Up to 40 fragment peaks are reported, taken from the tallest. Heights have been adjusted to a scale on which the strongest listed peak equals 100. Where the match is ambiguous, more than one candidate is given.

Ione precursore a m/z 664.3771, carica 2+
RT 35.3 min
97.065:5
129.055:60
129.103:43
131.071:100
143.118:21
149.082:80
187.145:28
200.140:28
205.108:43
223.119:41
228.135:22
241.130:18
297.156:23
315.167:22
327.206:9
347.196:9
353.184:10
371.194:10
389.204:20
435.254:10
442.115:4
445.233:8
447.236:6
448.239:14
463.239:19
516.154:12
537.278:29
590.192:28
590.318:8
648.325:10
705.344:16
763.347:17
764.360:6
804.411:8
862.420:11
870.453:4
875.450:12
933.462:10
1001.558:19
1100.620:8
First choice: NLVNFLQSHKK
Reliability: uncertain, 60%
Other contenders: something else [uncertain, 40%]
Neutral mass: 1326.740 Da
Labelled peaks: 129.103 [y1-H2O]; 200.140 [a2]; 228.135 [b2]; 327.206 [b3]; 435.254 [y7-H2O++]; 1001.558 [y8]; 1100.620 [y9]

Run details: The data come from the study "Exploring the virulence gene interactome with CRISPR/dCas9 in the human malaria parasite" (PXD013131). Material from Plasmodium falciparum 3D7 was analysed. Conditions of this sample: strain: 3D7. The proteins had been digested by trypsin. Acquisition details: instrument Q Exactive HF-X, fragmentation HCD.